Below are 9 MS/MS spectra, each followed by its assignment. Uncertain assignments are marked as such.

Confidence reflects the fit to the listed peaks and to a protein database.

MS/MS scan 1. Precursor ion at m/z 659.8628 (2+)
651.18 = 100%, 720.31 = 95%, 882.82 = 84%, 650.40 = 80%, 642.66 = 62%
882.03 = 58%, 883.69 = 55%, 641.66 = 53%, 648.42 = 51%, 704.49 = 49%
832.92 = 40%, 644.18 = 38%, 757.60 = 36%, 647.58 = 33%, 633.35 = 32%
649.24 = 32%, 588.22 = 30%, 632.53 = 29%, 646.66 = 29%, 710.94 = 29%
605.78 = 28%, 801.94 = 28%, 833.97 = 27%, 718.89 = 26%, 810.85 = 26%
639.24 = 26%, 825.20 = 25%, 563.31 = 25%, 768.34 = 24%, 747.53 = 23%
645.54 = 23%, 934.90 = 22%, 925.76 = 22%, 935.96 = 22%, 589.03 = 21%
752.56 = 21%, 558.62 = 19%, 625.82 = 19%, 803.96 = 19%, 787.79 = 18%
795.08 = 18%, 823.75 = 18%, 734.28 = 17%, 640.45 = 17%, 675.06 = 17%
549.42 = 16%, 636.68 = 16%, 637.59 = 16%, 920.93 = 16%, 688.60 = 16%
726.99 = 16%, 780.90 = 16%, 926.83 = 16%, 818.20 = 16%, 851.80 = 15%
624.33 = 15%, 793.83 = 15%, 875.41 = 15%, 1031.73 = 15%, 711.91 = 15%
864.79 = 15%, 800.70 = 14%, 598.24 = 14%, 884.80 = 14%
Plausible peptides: no confident match

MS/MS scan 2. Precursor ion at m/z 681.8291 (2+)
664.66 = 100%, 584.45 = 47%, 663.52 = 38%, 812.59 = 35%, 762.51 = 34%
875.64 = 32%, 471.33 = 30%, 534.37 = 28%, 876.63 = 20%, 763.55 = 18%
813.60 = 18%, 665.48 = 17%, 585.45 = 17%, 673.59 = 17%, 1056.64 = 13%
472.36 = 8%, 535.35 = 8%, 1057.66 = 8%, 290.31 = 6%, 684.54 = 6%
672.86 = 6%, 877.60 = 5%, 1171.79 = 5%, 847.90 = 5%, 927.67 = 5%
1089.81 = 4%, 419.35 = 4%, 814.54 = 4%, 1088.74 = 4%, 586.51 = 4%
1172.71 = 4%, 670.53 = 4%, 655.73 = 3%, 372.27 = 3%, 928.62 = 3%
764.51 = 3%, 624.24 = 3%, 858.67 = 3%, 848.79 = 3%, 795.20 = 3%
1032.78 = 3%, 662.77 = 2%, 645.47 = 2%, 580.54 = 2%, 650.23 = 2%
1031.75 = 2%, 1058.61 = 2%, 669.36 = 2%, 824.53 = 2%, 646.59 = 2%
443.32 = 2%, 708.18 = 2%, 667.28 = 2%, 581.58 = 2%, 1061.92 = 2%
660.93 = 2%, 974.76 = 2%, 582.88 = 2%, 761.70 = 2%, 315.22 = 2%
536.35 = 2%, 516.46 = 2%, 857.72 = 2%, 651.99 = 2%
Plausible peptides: no confident match

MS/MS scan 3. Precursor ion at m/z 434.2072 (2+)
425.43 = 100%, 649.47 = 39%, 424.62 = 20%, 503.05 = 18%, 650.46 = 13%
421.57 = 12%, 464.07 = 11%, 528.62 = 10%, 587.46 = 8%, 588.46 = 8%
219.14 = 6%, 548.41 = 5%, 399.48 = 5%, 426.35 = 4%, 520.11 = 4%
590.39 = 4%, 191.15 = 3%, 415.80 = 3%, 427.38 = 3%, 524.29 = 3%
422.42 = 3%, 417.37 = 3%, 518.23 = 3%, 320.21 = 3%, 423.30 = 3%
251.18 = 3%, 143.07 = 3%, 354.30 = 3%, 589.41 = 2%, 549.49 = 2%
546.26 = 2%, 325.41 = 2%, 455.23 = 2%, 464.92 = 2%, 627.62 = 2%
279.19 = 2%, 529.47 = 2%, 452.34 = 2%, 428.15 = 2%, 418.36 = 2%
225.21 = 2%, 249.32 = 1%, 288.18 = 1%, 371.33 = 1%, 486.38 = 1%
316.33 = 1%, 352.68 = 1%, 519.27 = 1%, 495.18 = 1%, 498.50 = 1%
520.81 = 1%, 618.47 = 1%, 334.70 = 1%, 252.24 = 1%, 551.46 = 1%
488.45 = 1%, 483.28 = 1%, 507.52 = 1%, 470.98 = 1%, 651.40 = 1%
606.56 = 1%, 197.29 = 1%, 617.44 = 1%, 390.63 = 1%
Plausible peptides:
#1 SMTMEIR (confidence 0.55)
Annotated peaks:
* 417.37 = y3
* 548.41 = y4
* 649.47 = y5
* 325.41 = y5²⁺
* 219.14 = b2
* 320.21 = b3
* 191.15 = a2
* 425.43 = precursor-H2O²⁺
* 549.49 = y4 M+1
* 650.46 = y5 M+1

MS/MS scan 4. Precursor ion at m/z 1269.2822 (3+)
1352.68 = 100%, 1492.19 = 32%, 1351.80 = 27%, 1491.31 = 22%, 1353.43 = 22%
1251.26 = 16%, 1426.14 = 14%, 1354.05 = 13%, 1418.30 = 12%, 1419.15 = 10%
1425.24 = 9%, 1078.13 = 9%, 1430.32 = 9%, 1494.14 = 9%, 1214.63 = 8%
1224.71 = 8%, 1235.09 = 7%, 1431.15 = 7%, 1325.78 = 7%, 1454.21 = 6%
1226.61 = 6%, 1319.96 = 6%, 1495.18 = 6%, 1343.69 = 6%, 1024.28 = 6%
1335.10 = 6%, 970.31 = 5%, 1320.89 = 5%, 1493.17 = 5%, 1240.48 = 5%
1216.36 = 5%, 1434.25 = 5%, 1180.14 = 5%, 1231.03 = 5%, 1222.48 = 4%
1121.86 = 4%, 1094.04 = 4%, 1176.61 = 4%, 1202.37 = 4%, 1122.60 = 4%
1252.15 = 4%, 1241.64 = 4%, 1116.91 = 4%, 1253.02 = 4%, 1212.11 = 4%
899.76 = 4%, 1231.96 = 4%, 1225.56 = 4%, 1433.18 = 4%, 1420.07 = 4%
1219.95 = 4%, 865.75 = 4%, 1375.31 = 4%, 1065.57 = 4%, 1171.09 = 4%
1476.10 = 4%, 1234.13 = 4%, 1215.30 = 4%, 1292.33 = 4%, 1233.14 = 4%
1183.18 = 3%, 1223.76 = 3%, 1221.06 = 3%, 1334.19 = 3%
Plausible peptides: unidentified

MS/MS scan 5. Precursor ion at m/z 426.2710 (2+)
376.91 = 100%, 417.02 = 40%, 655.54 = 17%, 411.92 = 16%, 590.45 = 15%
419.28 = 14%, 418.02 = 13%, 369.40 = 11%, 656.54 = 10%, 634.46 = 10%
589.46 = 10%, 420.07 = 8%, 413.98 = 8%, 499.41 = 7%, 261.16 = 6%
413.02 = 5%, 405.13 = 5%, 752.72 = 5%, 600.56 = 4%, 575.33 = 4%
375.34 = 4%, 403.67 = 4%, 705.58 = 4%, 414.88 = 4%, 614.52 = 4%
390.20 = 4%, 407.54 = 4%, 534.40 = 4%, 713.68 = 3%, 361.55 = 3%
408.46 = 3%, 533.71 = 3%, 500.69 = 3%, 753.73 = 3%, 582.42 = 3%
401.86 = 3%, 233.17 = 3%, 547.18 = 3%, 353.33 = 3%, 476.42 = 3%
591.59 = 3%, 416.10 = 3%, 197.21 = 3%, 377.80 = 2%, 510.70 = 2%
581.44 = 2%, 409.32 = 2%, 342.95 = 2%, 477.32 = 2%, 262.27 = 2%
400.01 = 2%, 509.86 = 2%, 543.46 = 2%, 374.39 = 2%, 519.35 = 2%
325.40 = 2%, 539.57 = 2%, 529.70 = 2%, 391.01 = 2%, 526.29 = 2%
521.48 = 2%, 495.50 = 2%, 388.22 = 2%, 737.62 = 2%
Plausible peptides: unidentified

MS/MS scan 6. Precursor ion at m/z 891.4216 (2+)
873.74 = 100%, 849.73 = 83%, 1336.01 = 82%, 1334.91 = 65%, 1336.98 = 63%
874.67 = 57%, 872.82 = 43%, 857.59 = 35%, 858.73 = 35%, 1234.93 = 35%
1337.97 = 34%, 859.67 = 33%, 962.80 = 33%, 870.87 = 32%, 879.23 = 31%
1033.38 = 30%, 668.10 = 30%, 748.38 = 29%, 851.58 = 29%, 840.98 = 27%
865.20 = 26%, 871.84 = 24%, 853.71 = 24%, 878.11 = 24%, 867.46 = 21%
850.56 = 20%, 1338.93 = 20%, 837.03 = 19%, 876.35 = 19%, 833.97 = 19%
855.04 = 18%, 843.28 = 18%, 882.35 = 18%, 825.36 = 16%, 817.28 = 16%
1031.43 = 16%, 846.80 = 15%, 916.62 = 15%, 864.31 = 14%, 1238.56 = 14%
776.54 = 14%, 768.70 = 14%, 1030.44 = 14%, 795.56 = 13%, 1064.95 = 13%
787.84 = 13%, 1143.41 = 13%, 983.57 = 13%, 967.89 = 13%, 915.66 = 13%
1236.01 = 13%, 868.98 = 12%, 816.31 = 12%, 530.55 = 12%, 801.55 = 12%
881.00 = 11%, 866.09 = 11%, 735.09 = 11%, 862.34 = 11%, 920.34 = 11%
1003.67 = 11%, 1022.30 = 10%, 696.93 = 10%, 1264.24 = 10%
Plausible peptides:
#1 M(ox)AETVNSAITTNTEQR (confidence 0.70)
Annotated peaks:
* 849.73 = y7
* 962.80 = y8
* 1234.93 = y11
* 530.55 = b5-H2O
* 915.66 = b9-H2O
* 916.62 = b9-NH3
* 850.56 = y7 M+1
* 1236.01 = y11 M+1

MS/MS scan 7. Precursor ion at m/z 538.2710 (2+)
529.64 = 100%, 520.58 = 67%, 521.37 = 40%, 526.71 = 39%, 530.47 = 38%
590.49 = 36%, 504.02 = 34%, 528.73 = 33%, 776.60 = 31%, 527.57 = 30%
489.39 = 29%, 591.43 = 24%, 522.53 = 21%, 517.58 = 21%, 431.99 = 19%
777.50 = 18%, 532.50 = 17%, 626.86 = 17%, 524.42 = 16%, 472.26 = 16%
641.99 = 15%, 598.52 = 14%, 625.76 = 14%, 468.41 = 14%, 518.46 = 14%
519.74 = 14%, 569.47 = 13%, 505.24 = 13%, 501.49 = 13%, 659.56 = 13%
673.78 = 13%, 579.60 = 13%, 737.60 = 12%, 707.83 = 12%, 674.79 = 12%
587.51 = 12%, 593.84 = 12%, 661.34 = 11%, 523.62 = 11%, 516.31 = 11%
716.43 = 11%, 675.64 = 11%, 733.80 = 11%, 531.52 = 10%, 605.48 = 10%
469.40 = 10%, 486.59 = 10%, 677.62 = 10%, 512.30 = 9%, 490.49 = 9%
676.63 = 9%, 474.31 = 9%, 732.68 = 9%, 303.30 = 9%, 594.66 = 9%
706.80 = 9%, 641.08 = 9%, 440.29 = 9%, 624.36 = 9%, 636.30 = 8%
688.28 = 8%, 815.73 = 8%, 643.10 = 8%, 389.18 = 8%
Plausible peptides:
#1 EGIWTWQR (confidence 0.40)
Annotated peaks:
* 303.30 = y2
* 489.39 = y3
* 590.49 = y4
* 776.60 = y5
* 389.18 = y5²⁺
* 587.51 = b5
* 468.41 = b4-H2O
* 569.47 = b5-H2O
* 529.64 = precursor-H2O²⁺
* 490.49 = y3 M+1
* 777.50 = y5 M+1

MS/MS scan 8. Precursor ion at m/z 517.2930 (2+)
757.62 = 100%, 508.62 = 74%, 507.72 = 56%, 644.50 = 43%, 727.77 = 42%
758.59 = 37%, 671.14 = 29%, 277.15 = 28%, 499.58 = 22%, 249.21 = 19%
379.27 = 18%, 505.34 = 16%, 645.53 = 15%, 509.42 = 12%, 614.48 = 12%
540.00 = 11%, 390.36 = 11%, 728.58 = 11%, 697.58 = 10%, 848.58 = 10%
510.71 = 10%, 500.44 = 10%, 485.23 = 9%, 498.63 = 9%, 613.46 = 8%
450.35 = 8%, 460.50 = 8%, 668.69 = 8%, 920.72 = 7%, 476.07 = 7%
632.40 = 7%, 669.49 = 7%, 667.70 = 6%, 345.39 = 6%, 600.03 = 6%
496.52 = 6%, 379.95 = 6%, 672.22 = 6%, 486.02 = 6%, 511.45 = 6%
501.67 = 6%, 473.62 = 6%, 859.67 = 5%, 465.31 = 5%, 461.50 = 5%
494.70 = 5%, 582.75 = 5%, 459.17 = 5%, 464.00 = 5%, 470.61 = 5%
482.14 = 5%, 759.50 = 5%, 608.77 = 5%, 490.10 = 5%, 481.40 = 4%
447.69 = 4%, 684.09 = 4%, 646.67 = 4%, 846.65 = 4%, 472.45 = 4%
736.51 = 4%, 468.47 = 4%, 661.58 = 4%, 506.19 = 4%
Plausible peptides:
#1 IYLQGNAVR (confidence 0.75)
Annotated peaks:
* 345.39 = y3
* 644.50 = y6
* 757.62 = y7
* 379.27 = y7²⁺
* 920.72 = y8
* 277.15 = b2
* 390.36 = b3
* 859.67 = b8
* 249.21 = a2
* 508.62 = precursor-H2O²⁺
* 645.53 = y6 M+1
* 758.59 = y7 M+1

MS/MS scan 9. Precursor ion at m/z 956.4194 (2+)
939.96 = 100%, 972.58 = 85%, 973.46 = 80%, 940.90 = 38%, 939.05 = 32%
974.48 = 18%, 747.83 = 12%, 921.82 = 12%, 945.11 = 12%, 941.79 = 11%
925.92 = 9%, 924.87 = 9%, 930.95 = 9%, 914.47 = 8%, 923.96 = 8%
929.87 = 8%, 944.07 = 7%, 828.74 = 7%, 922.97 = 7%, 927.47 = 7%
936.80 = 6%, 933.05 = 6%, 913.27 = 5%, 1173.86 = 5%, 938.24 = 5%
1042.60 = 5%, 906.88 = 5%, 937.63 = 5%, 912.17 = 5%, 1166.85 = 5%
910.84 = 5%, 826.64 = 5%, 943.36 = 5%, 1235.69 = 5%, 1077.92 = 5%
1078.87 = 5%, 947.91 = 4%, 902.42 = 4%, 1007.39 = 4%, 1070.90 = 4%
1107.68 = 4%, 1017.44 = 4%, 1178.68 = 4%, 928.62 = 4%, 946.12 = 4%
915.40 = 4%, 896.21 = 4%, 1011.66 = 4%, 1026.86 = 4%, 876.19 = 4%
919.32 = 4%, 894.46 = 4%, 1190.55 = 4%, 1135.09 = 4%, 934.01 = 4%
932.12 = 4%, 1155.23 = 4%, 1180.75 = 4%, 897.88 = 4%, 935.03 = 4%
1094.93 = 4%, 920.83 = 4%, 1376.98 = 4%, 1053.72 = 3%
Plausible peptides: not identified

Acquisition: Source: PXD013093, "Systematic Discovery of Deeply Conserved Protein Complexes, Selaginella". Origin (species): Selaginella moellendorffii. Peptides were generated by digestion with trypsin. Run on Orbitrap Fusion Lumos. Fragments were measured at unit resolution, so match them within 0.5 m/z.